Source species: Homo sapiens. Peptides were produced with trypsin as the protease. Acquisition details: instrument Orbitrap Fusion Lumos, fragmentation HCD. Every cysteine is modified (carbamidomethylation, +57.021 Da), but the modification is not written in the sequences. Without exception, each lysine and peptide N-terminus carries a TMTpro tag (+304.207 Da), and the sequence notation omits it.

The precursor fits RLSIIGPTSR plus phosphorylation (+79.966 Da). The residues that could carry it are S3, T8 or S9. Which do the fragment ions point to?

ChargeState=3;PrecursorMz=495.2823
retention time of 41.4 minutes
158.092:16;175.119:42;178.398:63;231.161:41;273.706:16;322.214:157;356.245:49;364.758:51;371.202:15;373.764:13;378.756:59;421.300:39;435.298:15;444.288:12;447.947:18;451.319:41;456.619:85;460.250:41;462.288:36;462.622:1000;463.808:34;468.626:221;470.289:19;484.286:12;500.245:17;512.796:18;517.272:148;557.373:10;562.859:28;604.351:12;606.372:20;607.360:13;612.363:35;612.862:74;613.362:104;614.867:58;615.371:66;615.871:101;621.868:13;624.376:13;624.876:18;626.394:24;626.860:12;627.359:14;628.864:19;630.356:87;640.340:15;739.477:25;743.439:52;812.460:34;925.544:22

The modification sits at S3, so the peptide is RLS(+79.97)IIGPTSR. The observation of y5 at 517.272, y6 at 630.356 and y7 at 743.439 is consistent with S3 and inconsistent with T8. Evidence: y5 at 517.272, y6 at 630.356 and y7 at 743.439. Fits S3. Does not fit S9.

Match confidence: confident
Assigned peaks:
158.092  y1-NH3
175.119  y1
231.161  b1(2+)
322.214  b3-H3PO4(2+)
371.202  b3(2+)
378.756  b4-H3PO4(2+)
435.298  b5-H3PO4(2+)
460.250  y4
462.622  p-H3PO4(3+)
463.808  b6-H3PO4(2+)
484.286  b5(2+)
500.245  y5-NH3
512.796  b6(2+)
517.272  y5
557.373  b2-NH3
562.859  b8-H3PO4(2+)
606.372  b9-H3PO4(2+)
630.356  y6
743.439  y7
812.460  y8-H3PO4
925.544  y9-H3PO4